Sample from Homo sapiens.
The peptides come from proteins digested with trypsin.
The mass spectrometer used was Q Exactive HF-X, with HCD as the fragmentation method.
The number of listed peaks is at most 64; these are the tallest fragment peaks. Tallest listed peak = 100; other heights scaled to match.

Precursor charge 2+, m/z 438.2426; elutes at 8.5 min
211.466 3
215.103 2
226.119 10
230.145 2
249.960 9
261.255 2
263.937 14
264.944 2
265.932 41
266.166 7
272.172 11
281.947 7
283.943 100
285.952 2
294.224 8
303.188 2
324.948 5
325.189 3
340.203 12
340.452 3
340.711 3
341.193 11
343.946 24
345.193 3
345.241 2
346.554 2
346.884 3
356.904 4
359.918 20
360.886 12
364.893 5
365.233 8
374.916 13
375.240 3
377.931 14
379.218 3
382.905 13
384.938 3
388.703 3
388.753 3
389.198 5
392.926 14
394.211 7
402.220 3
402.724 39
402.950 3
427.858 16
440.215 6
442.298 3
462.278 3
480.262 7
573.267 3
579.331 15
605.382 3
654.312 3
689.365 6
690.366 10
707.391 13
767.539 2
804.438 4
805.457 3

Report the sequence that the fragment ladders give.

Since the precursor at m/z 438.2426 has charge 2+, its neutral mass is 874.471 Da.

For the y series, read from the C-terminus and start from water plus a proton (19.018):
y(n) 266.166: +247.148 = an unassigned stretch
y(n) 365.233: +99.067 = V
y(n) 480.262: +115.029 = D
y(n) 579.331: +99.069 = V
y(n) 707.391: +128.060 = Q
y(n) 804.438: +97.047 = P
From the end of the y ladder to the whole peptide (MH+): 71.04 = A

Combined: APQVDV<gap 247.148>. These steps give only the mass of each gap.

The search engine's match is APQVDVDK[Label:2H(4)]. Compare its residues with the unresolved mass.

DK[Label:2H(4)] accounts for the 247.148 gap (calc. 247.147).
Total: 874.470 Da calculated, 874.471 Da from the precursor.

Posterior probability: 99%
Fragment ions: y2 = 266.166, int(PQV) = 325.189, y6-18^2 = 345.193, y3 = 365.233, y7-17^2 = 394.211, y7^2 = 402.724, int(PQVD) = 440.215, y4 = 480.262, y5 = 579.331, int(PQVDVD) = 654.312, y6-17 = 690.366, y6 = 707.391, y7 = 804.438